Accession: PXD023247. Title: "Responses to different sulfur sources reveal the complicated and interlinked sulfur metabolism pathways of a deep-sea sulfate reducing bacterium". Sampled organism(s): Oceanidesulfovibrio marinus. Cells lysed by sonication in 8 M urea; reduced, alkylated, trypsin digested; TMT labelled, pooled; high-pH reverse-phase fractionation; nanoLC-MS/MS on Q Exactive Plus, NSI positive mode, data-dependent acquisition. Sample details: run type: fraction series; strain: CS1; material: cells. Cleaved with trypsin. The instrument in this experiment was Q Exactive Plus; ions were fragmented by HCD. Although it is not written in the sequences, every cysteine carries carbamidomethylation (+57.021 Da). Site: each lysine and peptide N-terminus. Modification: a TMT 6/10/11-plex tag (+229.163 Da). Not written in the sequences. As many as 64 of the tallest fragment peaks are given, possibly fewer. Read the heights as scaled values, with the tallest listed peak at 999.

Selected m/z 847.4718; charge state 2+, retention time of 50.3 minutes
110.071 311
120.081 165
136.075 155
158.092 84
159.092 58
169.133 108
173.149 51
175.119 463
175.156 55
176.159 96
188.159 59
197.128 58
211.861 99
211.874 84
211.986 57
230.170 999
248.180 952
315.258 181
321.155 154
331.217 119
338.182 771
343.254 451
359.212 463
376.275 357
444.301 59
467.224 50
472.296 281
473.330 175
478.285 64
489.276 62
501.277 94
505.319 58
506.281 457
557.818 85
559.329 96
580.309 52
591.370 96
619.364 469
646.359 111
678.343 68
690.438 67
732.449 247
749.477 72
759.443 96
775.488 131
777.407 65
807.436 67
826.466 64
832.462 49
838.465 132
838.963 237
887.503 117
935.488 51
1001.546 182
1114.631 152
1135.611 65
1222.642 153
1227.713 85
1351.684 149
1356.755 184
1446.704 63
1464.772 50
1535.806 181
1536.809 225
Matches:
  LESSLQNILEYR (high, 99%)
Modified residues: only the fixed ones; Share of listed intensity explained: 48%; Bonds covered: 11 of 11; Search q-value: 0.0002; Observed mass: 1692.929 Da; Residues whose order the peaks leave open: none
Peak identities:
136.075  Imm-Y
158.092  y1-NH3
175.119  y1
230.170  tag ion
315.258  a1
321.155  y2-NH3
338.182  y2
343.254  b1
444.301  a2
467.224  y3
472.296  b2
559.329  b3
580.309  y4
646.359  b4
759.443  b5
807.436  y6
838.465  precursor-H2O^2
838.963  precursor-NH3^2
887.503  b6
935.488  y7
1001.546  b7
1114.631  b8
1135.611  y9
1222.642  y10
1227.713  b9
1351.684  y11
1356.755  b10